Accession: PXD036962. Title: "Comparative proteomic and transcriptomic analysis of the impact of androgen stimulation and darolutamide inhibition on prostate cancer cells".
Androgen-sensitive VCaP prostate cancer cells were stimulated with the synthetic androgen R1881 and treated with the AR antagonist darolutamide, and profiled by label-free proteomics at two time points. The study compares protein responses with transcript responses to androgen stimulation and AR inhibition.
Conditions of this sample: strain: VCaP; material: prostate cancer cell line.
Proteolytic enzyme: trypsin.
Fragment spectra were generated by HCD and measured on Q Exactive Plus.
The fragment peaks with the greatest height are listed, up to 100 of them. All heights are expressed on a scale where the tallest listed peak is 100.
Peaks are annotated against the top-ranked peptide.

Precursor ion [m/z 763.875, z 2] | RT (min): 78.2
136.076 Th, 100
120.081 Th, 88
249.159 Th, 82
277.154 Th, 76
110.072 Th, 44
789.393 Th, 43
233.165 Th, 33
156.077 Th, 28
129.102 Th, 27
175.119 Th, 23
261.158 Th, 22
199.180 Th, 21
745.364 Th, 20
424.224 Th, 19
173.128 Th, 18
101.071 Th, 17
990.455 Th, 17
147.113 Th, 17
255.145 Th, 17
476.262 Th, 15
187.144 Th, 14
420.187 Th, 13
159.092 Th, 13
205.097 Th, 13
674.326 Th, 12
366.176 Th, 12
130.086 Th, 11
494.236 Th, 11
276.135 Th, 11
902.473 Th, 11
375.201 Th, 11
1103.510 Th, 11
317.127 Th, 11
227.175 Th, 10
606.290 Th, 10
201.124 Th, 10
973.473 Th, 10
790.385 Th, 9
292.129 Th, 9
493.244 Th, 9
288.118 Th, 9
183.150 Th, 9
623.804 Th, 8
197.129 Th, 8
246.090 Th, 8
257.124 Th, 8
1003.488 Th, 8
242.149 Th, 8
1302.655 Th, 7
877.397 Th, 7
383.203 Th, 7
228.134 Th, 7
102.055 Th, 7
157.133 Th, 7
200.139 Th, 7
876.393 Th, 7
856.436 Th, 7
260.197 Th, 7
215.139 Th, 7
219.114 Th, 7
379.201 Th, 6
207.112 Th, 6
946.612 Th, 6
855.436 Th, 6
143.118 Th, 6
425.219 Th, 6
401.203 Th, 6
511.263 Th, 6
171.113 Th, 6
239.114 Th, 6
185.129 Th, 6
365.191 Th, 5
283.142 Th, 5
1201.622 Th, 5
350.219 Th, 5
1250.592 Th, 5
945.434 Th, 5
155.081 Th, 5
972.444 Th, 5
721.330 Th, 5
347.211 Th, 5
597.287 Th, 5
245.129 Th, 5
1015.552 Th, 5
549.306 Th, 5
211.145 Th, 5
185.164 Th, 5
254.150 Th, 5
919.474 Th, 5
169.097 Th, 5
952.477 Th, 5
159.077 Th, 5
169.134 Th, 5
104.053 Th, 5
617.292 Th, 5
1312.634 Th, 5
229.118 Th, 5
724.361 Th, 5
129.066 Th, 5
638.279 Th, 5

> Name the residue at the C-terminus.
Histidine, written H.

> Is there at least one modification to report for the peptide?
No, none to report.

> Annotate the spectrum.
101.071 → Imm-Q
104.053 → Imm-M
110.072 → Imm-H
120.081 → Imm-F
136.076 → Imm-Y
156.077 → y(1)
200.139 → internal LN-CO
228.134 → internal LN
233.165 → internal LF-CO
246.090 → internal NM
249.159 → a(2)
255.145 → y(2)
257.124 → internal QQ
261.158 → internal LF
277.154 → b(2)
292.129 → internal YQ
317.127 → internal NMA
365.191 → y(3)-H2O
366.176 → y(3)-NH3
375.201 → internal FLN
383.203 → y(3)
420.187 → internal YQQ
424.224 → b(3)
494.236 → y(4)-NH3
511.263 → y(4)
617.292 → y(10)-NH3 2+
674.326 → y(5)
745.364 → y(6)
990.455 → y(8)
1250.592 → y(10)

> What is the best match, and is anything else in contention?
{"YLFLNMAYQQVH": 0.99}